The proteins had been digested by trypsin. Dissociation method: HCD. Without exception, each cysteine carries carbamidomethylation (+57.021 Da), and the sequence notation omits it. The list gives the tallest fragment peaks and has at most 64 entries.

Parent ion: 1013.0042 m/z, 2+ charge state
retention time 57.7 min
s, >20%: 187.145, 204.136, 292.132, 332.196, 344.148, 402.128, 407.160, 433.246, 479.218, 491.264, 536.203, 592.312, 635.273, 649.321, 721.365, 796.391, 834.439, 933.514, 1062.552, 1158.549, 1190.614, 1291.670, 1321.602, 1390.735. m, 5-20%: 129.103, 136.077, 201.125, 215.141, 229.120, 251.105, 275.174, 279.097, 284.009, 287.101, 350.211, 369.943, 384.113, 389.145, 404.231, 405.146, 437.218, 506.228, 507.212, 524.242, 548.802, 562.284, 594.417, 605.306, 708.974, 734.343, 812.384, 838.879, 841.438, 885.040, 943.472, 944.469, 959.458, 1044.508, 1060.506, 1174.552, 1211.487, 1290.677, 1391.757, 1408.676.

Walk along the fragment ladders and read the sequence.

The precursor ion at m/z 1013.0042 carries charge 2+, so its neutral mass is 2023.994 Da.

Reading the y ions from the C-terminus, with water plus a proton (19.018) as the start:
y ion 404.231: +385.213 = a stretch that the mass alone does not identify
y ion 491.264: +87.033 = S
y ion 592.312: +101.048 = T
y ion 721.365: +129.053 = possibly E
y ion 834.439: +113.074 = L/I
y ion 933.514: +99.075 = V
y ion 1062.552: +129.038 = E
y ion 1190.614: +128.062 = Q
y ion 1291.670: +101.056 = T
y ion 1390.735: +99.065 = V
Last y ion to MH+: 634.27 = a stretch that the mass alone does not identify

b-ion series, N-terminus onward, starting at 1.007 (a proton):
b2 229.120: +228.113 = a gap that could be D + L/I, or E + V, or M + P
b3 344.148: +115.028 = D
b4 507.212: +163.064 = Y
b5 635.273: +128.061 = Q
b6 734.343: +99.070 = V

These steps get as far as [228.113]DYQVTQEVL[129.053]TS[385.213], leaving the gaps open. L is written for L/I.

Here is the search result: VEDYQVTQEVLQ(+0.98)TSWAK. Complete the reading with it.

228.113: VE, 228.111 by calculation
129.053: Q(+0.98), 129.043 by calculation
385.213: WAK, 385.211 by calculation
Its calculated mass is 2023.974 Da, and the precursor gives 2023.994.

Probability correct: 99%
Fragment assignments: 129.103 = y1-H2O, 136.077 = immonium Y, 201.125 = a2, 229.120 = b2, 292.132 = YQ internal, 344.148 = b3, 404.231 = y3, 407.160 = DYQ internal, 479.218 = a4, 491.264 = y4, 506.228 = DYQV internal, 507.212 = b4, 536.203 = EDYQ internal, 592.312 = y5, 635.273 = b5, 721.365 = y6, 734.343 = b6, 834.439 = y7, 841.438 = y14++, 933.514 = y8, 1062.552 = y9, 1174.552 = b10-NH3, 1190.614 = y10, 1291.670 = y11, 1390.735 = y12